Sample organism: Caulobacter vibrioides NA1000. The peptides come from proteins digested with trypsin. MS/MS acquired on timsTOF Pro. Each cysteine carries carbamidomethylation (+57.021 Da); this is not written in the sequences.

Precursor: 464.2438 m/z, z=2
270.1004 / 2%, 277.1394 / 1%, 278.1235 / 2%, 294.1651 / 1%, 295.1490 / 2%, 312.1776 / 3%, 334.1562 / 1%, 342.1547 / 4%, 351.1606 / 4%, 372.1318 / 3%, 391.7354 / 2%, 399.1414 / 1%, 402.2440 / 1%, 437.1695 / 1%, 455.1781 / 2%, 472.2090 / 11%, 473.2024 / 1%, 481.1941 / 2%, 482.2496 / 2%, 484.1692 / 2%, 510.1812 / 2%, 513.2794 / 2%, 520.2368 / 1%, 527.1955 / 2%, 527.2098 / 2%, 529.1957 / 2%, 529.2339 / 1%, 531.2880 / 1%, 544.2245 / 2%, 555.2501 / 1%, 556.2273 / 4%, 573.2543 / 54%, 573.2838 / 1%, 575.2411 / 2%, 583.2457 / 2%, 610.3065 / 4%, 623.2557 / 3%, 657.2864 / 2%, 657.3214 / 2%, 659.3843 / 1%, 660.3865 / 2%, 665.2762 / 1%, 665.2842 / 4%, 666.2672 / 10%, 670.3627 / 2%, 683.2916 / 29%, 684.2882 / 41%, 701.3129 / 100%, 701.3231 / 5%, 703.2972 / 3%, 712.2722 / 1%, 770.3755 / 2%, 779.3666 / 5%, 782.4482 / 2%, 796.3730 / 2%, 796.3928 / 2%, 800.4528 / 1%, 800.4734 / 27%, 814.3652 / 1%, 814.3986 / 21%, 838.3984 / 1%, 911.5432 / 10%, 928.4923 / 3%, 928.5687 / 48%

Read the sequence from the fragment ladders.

Precursor at m/z 464.2438 and 2+, hence neutral mass 926.473 Da.

Reading from the C-terminal end, the y series starts at water plus a proton (19.018):
y2 312.1776: +293.1598 = tentatively H + R, order unknown
y3 472.2090: +160.0314 = C(+57.02)
y4 573.2543: +101.0453 = T
y5 701.3129: +128.0586 = Q
y6 814.3986: +113.0857 = L/I
Subtract the last y ion from the whole peptide (MH+): 113.08 = L/I

These singly charged ions give only part of the sequence: LLQTC[293.1598 Da]. L = Leu or Ile.

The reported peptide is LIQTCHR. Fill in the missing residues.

293.1598 = HR (calculated 293.160)
The whole peptide comes to 926.476 Da, against 926.473 measured.

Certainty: 99%
Annotated peaks:
m/z 278.1235: y(4)-H2O^2
m/z 294.1651: y(2)-H2O
m/z 295.1490: y(2)-NH3
m/z 312.1776: y(2)
m/z 342.1547: y(5)-H2O^2
m/z 351.1606: y(5)^2
m/z 399.1414: internal TCH
m/z 455.1781: y(3)-NH3
m/z 472.2090: y(3)
m/z 555.2501: y(4)-H2O
m/z 556.2273: y(4)-NH3
m/z 573.2543: y(4)
m/z 684.2882: y(5)-NH3
m/z 701.3129: y(5)
m/z 796.3928: y(6)-H2O
m/z 814.3986: y(6)